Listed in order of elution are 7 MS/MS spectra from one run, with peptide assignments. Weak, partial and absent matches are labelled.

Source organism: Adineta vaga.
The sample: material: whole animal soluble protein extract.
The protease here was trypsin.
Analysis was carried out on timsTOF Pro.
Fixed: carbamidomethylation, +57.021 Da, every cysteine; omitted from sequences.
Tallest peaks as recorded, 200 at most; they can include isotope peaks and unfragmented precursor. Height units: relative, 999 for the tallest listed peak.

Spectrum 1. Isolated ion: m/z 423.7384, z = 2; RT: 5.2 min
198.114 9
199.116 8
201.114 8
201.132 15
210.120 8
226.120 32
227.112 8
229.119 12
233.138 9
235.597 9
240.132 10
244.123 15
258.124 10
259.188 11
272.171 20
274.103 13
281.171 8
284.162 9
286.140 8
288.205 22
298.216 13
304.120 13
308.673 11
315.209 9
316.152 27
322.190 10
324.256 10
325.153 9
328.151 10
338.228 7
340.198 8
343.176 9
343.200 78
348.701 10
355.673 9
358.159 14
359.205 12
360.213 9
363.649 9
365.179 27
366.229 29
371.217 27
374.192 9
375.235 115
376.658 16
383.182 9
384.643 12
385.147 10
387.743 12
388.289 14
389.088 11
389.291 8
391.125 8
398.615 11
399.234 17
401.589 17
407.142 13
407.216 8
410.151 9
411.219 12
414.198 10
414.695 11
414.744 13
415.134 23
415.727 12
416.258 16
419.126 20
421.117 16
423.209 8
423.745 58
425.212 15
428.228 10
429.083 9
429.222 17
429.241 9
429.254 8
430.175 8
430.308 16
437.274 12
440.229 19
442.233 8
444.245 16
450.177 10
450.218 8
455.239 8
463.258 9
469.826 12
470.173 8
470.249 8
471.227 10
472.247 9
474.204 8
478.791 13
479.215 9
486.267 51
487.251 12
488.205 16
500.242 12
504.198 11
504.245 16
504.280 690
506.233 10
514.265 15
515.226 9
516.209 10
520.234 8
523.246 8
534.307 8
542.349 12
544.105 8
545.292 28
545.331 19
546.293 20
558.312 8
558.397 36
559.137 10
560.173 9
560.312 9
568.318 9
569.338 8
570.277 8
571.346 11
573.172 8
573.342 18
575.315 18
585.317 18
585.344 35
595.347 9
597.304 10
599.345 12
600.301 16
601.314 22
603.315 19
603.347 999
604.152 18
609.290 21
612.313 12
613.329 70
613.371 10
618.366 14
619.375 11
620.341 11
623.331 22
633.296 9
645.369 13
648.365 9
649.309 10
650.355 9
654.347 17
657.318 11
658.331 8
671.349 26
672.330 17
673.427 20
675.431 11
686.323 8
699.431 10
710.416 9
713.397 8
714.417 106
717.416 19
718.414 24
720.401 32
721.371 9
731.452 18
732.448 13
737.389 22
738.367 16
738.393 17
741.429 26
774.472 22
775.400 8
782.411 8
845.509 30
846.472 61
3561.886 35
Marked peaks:
  288.205 y2 +LR
  375.235 y3 +S
  504.280 y4 +E
  603.347 y5 +V
  731.452 y6 +K
  366.229 y6++
  343.200 b3 +DKV
  472.247 b4 +E
  486.267 y4-H2O
  487.251 y4-NH3
  585.344 y5-H2O
  714.417 y6-NH3
  226.120 b2-H2O
  654.347 b6-H2O
  315.209 a3
  444.245 a4
  846.472 precursor
  229.119 VE internal
  316.152 VES internal
  429.241 VESL internal
Hits:
#1 DKVESLR - 90%
Theoretical neutral mass: 845.4607 Da
Backbone bonds with an ion: 5 of 6
Order taken from the database: L6-R7

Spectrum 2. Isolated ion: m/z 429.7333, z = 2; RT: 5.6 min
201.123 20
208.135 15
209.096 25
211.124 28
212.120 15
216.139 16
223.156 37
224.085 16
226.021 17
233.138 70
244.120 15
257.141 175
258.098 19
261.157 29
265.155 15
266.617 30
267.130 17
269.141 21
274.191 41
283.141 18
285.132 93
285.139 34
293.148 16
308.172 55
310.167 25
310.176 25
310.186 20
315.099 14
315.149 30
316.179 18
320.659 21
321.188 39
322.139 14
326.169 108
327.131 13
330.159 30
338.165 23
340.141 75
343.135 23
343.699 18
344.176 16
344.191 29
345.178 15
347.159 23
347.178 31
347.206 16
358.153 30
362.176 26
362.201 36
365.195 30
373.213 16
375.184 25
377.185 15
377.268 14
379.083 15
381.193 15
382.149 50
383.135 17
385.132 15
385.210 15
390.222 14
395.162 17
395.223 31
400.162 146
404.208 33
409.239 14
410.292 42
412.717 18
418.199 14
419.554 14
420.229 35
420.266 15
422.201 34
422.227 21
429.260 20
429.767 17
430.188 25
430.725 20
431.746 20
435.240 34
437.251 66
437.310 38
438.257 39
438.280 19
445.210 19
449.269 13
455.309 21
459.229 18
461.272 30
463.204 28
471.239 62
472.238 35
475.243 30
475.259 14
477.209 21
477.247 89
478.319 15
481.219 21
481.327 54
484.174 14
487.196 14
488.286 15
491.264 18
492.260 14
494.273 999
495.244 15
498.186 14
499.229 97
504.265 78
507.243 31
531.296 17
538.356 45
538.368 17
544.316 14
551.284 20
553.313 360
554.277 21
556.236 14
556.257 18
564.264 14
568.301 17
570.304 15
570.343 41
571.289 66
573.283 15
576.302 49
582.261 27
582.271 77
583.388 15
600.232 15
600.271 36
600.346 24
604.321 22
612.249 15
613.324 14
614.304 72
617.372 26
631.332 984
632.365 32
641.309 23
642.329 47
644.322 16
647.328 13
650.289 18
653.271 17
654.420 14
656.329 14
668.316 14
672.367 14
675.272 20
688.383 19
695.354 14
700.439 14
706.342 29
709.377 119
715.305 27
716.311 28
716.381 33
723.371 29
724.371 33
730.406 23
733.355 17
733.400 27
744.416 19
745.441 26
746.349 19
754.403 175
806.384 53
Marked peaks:
  274.191 y2 +VR
  437.251 y3 +Y
  494.273 y4 +G
  631.332 y5 +H
  744.416 y6 +L
  365.195 b3 +NLH
  420.229 y3-NH3
  477.247 y4-NH3
  614.304 y5-NH3
  404.208 b4-H2O
  308.172 LHG internal
  358.153 HGY internal
  471.239 LHGY internal
  438.257 y3 13C
  472.238 LHGY internal 13C
Hits:
#1 NLHGYVR - 75%

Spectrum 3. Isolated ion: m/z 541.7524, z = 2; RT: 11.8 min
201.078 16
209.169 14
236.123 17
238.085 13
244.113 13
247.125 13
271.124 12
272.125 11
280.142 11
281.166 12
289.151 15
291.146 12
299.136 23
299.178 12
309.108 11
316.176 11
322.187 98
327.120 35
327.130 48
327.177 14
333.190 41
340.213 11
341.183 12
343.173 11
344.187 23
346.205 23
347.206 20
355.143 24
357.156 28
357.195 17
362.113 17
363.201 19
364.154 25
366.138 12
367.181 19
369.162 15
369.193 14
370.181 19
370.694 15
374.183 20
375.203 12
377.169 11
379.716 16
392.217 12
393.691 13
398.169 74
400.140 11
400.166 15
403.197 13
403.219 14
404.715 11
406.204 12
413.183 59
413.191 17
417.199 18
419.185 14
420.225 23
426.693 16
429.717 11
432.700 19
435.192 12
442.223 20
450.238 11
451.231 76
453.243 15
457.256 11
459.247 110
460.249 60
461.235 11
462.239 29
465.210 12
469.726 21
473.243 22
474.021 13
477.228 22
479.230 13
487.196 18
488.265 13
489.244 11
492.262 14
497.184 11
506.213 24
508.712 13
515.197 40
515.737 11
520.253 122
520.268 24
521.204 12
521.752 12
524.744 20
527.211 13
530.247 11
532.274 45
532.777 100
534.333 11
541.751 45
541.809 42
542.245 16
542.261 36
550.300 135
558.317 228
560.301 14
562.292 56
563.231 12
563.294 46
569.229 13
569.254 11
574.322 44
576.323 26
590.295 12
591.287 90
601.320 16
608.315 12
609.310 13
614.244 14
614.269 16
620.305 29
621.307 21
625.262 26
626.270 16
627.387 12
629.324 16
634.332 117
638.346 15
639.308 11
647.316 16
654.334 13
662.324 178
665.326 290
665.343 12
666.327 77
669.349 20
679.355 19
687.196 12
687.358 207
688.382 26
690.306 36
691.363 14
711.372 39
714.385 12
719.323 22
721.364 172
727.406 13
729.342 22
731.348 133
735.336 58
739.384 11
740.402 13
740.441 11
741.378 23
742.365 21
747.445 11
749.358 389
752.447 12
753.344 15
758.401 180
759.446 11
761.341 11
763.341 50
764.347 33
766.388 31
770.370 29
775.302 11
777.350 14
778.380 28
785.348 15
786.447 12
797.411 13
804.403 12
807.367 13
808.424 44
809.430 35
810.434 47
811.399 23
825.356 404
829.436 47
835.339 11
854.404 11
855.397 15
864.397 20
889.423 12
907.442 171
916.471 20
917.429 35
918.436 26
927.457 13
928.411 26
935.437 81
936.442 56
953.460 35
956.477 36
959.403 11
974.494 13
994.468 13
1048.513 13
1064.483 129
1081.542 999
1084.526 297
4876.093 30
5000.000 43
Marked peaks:
  322.187 y2 +FR
  451.231 y3 +E
  550.300 y4 +V
  665.326 y5 +D
  825.356 y6 +C
  413.183 y6++
  953.460 y7 +K
  477.228 y7++
  647.316 y5-H2O
  935.437 y7-H2O
  400.166 b3-H2O
  515.197 b4-H2O
  541.751 precursor++
  666.327 y5 13C
  936.442 y7-H2O 13C
Hits:
#1 EKCDVEFR - 98%
Theoretical neutral mass: 1081.4862 Da
Backbone bonds with an ion: 6 of 7
Order taken from the database: F7-R8
Probably mixed in: ARYEAASWK, 2+, precursor 541.28. Ions: y2 333.190, y3 420.225, b4 520.253, b5 591.287, b6 662.324, b7 749.358, y7 854.404

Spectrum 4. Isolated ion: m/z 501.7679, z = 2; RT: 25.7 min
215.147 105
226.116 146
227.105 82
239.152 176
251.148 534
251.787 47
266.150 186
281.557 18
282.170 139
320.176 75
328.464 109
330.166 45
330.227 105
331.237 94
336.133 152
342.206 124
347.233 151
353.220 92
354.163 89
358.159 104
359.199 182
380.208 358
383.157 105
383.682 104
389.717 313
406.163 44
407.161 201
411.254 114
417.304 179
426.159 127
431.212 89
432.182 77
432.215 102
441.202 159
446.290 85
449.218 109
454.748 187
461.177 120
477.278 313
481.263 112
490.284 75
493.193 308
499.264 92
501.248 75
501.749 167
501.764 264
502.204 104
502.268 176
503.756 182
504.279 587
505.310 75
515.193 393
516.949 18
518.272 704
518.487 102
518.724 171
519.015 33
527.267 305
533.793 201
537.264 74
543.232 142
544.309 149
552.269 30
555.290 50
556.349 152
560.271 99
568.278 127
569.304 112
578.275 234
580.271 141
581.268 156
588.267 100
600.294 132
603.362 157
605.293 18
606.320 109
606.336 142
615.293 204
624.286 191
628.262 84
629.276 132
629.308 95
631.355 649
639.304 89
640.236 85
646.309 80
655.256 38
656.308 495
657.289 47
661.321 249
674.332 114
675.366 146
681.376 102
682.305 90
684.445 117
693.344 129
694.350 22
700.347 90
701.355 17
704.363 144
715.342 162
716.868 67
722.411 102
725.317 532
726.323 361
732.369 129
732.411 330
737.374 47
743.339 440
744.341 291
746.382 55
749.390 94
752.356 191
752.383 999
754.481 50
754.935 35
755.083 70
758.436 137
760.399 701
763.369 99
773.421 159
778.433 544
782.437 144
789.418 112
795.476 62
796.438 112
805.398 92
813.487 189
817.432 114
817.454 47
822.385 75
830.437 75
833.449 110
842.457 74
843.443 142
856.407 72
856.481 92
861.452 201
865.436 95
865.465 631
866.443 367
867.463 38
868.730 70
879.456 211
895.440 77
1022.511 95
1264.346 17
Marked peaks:
  347.233 y3 +SIK
  752.383 y6 +FEE
  865.465 y7 +I
  251.148 b2 +HI
  527.267 b4 +FE
  656.308 b5 +E
  743.339 b6 +S
  856.407 b7 +I
  380.208 b3-H2O
  725.317 b6-H2O
  715.342 a6
  501.764 precursor++
  330.166 ESI internal
  406.163 FEE internal
  493.193 FEES internal
  502.268 precursor++ 13C
  726.323 b6-H2O 13C
  744.341 b6 13C
Hits:
#1 HIFEESIK - 45%

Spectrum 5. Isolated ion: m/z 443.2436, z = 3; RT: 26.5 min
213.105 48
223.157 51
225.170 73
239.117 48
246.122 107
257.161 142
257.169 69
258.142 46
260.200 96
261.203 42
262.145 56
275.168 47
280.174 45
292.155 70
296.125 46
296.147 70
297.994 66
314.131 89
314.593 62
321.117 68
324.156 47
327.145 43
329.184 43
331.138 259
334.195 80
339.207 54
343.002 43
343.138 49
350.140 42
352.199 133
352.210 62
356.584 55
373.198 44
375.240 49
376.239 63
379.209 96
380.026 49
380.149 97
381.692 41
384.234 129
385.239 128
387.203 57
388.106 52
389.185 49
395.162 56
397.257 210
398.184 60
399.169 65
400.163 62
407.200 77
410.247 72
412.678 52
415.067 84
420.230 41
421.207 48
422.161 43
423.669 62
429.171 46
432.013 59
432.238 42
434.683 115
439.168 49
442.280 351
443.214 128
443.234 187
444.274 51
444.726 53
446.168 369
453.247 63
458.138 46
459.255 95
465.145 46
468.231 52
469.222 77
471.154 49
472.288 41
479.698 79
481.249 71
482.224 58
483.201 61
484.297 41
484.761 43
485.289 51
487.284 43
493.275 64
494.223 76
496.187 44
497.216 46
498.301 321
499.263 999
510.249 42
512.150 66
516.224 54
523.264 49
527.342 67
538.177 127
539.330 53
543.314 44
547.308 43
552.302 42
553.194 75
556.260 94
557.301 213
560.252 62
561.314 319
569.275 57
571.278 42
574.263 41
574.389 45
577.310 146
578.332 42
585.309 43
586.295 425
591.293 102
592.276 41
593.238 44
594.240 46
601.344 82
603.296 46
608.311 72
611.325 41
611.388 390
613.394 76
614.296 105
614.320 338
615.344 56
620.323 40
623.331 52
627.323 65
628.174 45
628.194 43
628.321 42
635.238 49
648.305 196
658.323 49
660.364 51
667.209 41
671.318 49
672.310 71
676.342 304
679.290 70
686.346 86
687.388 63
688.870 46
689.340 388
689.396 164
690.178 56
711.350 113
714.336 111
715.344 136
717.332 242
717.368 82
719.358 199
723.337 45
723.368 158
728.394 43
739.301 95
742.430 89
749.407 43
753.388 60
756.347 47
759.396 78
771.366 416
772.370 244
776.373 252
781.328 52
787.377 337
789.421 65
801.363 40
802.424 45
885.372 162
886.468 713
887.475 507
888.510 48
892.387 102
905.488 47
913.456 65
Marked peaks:
  260.200 y2 +LK
  397.257 y3 +H
  498.301 y4 +T
  611.388 y5 +L
  742.430 y6 +M
  384.234 b3 +RLN
  499.263 b4 +D
  586.295 b5 +S
  717.332 b6 +M
  577.310 y10-H2O++
  481.249 b4-H2O
  569.275 b5-NH3
  407.200 b7-NH3++
  913.456 b8-H2O
  689.340 a6
  352.199 LTH internal
  261.203 y2 13C
Hits:
#1 RLNDSMLTHLK - 95%
Theoretical neutral mass: 1326.7078 Da
Backbone bonds with an ion: 7 of 10
Order taken from the database: R1-N3, L10-K11

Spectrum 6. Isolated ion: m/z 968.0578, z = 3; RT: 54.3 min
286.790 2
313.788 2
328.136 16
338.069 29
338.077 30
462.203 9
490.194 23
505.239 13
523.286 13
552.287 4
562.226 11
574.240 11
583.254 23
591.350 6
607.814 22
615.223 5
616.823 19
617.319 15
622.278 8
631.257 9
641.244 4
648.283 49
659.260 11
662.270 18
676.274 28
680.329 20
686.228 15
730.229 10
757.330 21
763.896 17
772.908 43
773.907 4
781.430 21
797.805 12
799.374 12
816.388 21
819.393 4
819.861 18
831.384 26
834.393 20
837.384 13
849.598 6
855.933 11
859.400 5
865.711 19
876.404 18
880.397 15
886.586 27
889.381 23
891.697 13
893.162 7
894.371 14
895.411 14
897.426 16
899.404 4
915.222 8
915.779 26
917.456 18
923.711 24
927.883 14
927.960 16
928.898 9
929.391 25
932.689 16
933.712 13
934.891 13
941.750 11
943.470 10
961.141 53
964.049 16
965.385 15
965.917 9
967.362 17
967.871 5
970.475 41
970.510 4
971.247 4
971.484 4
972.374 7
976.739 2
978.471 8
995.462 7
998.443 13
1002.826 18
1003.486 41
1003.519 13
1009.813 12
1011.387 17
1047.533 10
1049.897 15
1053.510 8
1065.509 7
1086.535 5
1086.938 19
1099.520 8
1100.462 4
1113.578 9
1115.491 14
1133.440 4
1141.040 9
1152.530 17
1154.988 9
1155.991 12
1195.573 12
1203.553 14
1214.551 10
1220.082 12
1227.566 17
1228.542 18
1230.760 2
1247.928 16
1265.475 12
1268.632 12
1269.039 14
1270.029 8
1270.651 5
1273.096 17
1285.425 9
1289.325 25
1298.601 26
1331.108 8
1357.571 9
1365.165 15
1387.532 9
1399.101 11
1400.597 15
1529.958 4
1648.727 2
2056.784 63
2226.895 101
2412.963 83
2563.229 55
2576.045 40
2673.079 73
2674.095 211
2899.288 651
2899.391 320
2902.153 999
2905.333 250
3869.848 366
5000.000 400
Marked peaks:
  837.384 y7
  583.254 y10++ +VDN
  2056.784 y17
  2226.895 y19 +GL
  2412.963 y20 +W
  2576.045 y21 +Y
  2673.079 y22 +P
  891.697 y22+++
  490.194 b4
  676.274 b5 +W
  462.203 a4
  648.283 a5
  2902.153 precursor
  2674.095 y22 13C
Hits:
#1 DNPYWGLCDGHFCDVDNDCKGTEK - 80%

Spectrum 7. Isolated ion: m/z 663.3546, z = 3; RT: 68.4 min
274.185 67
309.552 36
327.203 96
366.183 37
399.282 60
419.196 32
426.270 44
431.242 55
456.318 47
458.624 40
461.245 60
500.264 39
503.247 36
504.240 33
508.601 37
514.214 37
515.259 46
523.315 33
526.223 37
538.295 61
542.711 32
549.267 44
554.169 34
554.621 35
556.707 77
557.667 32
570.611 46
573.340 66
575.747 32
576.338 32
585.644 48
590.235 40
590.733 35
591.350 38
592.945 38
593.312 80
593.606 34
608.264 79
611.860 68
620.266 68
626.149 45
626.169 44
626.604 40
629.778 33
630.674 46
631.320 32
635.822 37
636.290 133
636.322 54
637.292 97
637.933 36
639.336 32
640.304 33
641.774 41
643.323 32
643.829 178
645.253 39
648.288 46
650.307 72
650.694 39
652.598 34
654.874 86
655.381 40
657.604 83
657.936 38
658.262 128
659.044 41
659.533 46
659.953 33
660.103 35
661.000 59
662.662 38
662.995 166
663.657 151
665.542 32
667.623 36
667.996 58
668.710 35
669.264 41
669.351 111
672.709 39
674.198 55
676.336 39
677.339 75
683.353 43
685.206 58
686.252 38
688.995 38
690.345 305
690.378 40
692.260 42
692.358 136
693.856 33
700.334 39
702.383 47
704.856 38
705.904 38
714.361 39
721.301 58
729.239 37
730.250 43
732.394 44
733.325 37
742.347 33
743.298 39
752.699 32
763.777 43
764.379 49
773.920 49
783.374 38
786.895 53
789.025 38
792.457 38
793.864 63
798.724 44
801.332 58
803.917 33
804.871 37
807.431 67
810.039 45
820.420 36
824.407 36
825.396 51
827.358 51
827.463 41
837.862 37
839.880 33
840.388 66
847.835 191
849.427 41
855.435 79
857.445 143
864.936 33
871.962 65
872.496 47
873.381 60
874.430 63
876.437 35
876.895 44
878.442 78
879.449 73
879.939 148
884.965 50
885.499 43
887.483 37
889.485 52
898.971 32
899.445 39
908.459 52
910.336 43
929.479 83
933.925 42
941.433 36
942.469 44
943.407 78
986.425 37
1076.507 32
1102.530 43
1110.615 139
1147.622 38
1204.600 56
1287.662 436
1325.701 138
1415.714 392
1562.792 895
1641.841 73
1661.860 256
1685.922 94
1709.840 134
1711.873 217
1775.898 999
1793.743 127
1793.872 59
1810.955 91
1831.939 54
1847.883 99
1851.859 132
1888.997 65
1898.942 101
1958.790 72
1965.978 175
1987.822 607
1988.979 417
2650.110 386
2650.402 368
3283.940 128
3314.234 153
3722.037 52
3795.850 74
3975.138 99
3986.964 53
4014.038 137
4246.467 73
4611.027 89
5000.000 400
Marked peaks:
  538.295 y8++
  1287.662 y10 +PD
  1415.714 y11 +Q
  1562.792 y12 +F
  1661.860 y13 +V
  554.621 y13+++
  1775.898 y14 +N
  1888.997 y15 +I
  327.203 b3 +VIN
  426.270 b4 +V
  573.340 b5 +F
  635.822 y10-NH3++
  879.939 y14-NH3++
  636.322 y10-NH3++ 13C
Hits:
#1 VINVFQPDFCRPVQLR - 85%
Theoretical neutral mass: 1987.0462 Da
Backbone bonds with an ion: 7 of 15
Order taken from the database: P7-D8, F9-R16